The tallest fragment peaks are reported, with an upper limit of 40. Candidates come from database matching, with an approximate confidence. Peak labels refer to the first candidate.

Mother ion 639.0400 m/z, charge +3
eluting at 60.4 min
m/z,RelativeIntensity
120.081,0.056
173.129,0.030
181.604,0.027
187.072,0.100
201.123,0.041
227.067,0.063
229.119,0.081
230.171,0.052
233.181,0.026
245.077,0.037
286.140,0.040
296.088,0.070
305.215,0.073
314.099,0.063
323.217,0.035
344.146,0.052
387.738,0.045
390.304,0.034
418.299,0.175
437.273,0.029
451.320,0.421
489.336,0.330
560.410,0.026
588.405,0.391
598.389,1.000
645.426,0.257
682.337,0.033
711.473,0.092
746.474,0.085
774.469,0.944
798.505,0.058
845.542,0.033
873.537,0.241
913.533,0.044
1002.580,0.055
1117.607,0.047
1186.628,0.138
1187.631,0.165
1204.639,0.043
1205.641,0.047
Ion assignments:
y1 +K[TMTpro]: 451.320
y2 +F: 598.389
y3 +I: 711.473
y4 +S: 798.505
y5 +D: 913.533
b1 +[TMTpro]-L: 418.299
b2 +A: 489.336
b3 +V: 588.405
b4 +G: 645.426
b5 +E: 774.469
b6 +V: 873.537
b7 +E: 1002.580
b8 +D: 1117.607
b9 +S: 1204.639
b9-H2O: 1186.628
a1: 390.304
a3: 560.410
a5: 746.474
a6: 845.542
internal SI-CO: 173.129
internal GE: 187.072
internal SI: 201.123
internal ED-H2O: 227.067
internal EV: 229.119
internal ED: 245.077
internal VGE: 286.140
internal VED: 344.146
Imm-F: 120.081
cleaved tag: 305.215
b9-H2O iso1: 1187.631
b9 iso1: 1205.641
Interpretation: [TMTpro]-LAVGEVEDSIFK[TMTpro], 99%
Theoretical neutral mass: 1914.0959 Da
Precursor mass error: +1.2 ppm
Bond coverage: 11 of 11
Source protein: 5'-3' exoribonuclease 2 (Xrn2, Q9DBR1)
Location: 394-405
Species: Mus musculus
Measured neutral mass: 1914.098 Da
Order taken from the database: none

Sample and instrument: Taxonomy: Mus musculus. Reduction, alkylation, SP3 cleanup, trypsin/Lys-C digestion, TMTpro-16plex labelling, pooling, basic pH reverse-phase fractionation (24 fractions, 12 analysed), stage-tip desalting, LC-MS/MS on Orbitrap Eclipse. Recorded for this sample: multiplex: pooled TMTpro-16plex channels of mixed experimental conditions. The proteins underwent trypsin digestion. Run on Orbitrap Eclipse, fragmented with HCD.